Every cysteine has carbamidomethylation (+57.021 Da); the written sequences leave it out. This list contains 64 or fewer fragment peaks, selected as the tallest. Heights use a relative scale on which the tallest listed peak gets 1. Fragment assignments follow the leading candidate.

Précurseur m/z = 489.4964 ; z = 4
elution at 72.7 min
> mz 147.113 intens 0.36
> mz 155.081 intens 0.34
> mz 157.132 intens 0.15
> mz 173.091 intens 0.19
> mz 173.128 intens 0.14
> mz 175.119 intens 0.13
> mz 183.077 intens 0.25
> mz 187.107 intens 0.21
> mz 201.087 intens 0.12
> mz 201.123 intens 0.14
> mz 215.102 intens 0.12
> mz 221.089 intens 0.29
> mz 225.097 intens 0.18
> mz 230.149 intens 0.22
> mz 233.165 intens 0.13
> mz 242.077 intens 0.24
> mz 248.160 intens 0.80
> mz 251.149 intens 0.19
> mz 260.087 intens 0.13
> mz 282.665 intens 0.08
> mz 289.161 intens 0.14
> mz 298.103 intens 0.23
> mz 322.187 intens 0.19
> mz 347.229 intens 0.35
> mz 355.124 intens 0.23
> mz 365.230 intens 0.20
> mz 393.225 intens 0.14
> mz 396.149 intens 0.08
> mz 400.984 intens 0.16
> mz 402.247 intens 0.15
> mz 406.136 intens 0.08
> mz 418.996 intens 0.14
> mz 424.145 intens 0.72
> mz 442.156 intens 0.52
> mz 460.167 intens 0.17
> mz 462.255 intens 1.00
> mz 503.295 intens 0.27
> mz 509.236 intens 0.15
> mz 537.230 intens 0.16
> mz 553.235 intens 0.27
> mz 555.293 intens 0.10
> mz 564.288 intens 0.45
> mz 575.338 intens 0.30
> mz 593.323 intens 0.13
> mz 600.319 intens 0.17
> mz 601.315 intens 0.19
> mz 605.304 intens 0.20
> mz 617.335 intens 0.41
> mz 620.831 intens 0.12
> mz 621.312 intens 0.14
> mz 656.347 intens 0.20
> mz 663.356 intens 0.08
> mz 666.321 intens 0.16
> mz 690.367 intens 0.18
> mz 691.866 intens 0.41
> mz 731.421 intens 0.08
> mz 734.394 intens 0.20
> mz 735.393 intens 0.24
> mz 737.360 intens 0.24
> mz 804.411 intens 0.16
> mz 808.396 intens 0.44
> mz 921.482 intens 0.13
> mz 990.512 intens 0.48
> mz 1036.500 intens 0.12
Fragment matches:
462.255  y4
248.160  y2
442.156  b5-H2O
990.512  y9
564.288  y10^2
691.866  y13^2
147.113  y1
347.229  y3
575.338  y5
183.077  b2-H2O
242.077  internal-DGS-H2O
298.103  b3-H2O
355.124  b4-H2O
230.149  y2-H2O
187.107  internal-SV
656.347  y12^2
251.149  internal-LH
173.091  a2
322.187  internal-ALH
690.367  y6
225.097  internal-HS
460.167  b5
804.411  y7
201.123  internal-SI
173.128  internal-SI-CO
393.225  internal-AALH
260.087  internal-DGS
201.087  b2
620.831  y11^2
215.102  internal-DV
Peptide: EADGSIAALHSVNDLDVTK - 0.99
Elemental formula: C82H135N23O32
Calculated monoisotopic mass: 1953.9643 Da
Bonds covered: 14 of 18
Source protein: Flagellin (hag, P02968)
Organism: Bacillus subtilis
Observed mass: 1953.956 Da
Order taken from the database: E1-A2, D3-S5, S11-V12

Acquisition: The study covers Escherichia coli and Bacillus subtilis subsp. subtilis 6051-HGW. Digestion of the proteins employed trypsin. Instrument: Q Exactive Plus (fragmentation by HCD).